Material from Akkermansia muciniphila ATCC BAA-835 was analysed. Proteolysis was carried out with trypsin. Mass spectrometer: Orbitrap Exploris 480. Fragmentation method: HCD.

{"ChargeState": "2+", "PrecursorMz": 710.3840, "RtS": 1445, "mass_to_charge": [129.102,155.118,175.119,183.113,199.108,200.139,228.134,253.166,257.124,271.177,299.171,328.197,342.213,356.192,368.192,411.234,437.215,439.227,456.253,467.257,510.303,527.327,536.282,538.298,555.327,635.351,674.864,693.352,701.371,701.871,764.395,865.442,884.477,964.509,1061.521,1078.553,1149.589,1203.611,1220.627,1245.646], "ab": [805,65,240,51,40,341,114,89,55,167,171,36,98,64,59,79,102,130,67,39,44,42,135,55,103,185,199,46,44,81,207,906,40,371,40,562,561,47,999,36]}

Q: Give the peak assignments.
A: y1 = 175.119 | b2-NH3 = 183.113 | b2 = 200.139 | b3-H2O = 253.166 | int. AAN = 257.124 | b3 = 271.177 | b4 = 342.213 | int. AANV = 356.192 | y3 = 437.215 | b5-NH3 = 439.227 | b5 = 456.253 | a6 = 527.327 | y4 = 536.282 | b6-NH3 = 538.298 | b6 = 555.327 | y5 = 635.351 | y12^2 = 674.864 | prec-NH3^2 = 701.871 | y6 = 764.395 | y7 = 865.442 | b9 = 884.477 | y8 = 964.509 | y9-NH3 = 1061.521 | y9 = 1078.553 | y10 = 1149.589 | y11-NH3 = 1203.611 | y11 = 1220.627 | b12 = 1245.646

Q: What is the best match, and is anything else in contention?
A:
* AKAANVTEVVFDR, 0.99

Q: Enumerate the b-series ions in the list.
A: b2, b3, b4, b5, b6, b9 and b12.